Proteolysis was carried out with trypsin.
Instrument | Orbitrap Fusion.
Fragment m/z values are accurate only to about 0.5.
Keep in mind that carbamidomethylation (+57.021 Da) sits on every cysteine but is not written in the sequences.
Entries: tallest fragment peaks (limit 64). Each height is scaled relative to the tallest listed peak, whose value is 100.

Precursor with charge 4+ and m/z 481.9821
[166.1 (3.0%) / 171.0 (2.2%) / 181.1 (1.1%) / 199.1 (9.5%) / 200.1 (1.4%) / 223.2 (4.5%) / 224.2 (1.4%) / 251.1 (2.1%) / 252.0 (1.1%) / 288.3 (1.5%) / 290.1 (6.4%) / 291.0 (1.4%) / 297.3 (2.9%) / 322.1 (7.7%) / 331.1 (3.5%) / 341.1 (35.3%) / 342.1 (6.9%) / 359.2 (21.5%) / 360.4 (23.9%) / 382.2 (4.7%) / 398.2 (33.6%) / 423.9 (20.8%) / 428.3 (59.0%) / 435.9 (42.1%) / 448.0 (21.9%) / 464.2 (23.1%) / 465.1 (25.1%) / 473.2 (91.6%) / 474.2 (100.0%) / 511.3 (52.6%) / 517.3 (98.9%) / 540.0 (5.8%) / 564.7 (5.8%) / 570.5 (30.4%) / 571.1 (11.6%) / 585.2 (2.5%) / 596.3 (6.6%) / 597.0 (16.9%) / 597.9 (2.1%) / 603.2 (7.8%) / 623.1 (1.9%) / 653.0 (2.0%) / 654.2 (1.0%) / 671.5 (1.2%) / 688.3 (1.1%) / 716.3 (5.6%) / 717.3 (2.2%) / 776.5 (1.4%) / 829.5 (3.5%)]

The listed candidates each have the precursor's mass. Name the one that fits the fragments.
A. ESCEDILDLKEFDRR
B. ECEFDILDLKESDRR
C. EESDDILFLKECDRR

The answer is A. b and y ions matched in the spectrum: 14 for A, 5 for B and 5 for C.

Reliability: 99%
Fragment matches: 331.1 [y2], 166.1 [y2^2+], 297.3 [y4^2+], 540.0 [y8^2+], 360.4 [y8^3+], 596.3 [y9^2+], 398.2 [y9^3+], 435.9 [y10^3+], 474.2 [y11^3+], 517.3 [y12^3+], 570.5 [y13^3+], 199.1 [b2-H2O], 359.2 [b3-H2O], 603.2 [b5-H2O], 716.3 [b6-H2O], 717.3 [b6-H2O 13C]